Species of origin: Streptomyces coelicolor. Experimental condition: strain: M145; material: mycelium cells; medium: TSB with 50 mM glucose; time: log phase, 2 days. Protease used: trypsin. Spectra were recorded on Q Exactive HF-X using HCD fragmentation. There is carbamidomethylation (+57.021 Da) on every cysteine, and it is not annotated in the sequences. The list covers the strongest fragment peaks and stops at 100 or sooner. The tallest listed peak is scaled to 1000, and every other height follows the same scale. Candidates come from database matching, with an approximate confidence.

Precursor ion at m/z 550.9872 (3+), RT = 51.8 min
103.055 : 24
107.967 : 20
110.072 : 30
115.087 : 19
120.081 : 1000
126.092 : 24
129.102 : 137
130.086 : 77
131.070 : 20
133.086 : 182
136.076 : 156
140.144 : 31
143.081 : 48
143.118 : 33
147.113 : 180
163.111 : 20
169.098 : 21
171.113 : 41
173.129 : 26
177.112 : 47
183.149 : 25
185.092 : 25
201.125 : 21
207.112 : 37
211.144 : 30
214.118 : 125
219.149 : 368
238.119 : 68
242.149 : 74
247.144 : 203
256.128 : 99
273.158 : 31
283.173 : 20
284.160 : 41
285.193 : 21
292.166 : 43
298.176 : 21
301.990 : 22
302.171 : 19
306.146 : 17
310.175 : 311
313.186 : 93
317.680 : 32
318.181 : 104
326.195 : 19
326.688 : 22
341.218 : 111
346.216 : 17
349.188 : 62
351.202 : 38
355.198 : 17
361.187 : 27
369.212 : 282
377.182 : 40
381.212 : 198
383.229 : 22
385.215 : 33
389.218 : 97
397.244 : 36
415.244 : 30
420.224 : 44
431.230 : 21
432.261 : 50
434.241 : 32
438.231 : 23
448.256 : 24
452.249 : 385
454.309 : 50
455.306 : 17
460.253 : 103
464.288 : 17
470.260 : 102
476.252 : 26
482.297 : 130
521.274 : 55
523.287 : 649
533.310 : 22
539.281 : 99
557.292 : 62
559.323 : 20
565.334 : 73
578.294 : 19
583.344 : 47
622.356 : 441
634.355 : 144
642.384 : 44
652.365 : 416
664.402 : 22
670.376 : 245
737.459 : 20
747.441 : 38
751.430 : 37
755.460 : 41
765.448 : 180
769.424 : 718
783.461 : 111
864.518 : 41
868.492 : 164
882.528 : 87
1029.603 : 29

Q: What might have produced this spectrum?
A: LPSAITSIVFVAAAYK
Confidence in the match: very strong
Other contenders: none found

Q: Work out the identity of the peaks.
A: 115.09 internal AA-CO, 120.08 imm(F), 129.10 y1-H2O, 130.09 y1-NH3, 136.08 imm(Y), 143.08 internal AA, 143.12 internal VA-CO, 147.11 y1, 171.11 internal VA, 173.13 internal SI-CO, 183.15 a2, 185.09 internal PS, 201.13 internal SI, 211.14 b2, 214.12 internal AAA, 219.15 internal VF-CO, 238.12 internal PSA-H2O, 242.15 internal VAA, 247.14 internal VF, 256.13 internal PSA, 284.16 internal ITS-H2O, 292.17 y2-H2O, 298.18 b3, 302.17 internal ITS, 306.15 internal AAY, 310.18 y2, 313.19 internal VAAA, 318.18 internal FVA, 341.22 a4, 351.20 b4-H2O, 369.21 b4, 377.18 internal AAAY, 381.21 y3, 385.22 y7^2, 389.22 internal FVAA, 434.24 y4-H2O, 452.25 y4, 464.29 b5-H2O, 470.26 internal PSAIT, 482.30 b5, 523.29 y5, 557.29 internal PSAITS, 565.33 b6-H2O, 583.34 b6, 622.36 y6, 642.38 a7, 652.37 b7-H2O, 670.38 b7, 755.46 a8, 765.45 b8-H2O, 769.42 y7, 783.46 b8, 864.52 b9-H2O, 868.49 y8, 882.53 b9, 1029.60 b10

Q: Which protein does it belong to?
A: Stress response protein (SCO3727, Q9L0X7), residues 101 to 116.

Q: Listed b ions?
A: b2, b3, b4, b5, b6, b7, b8, b9 and b10.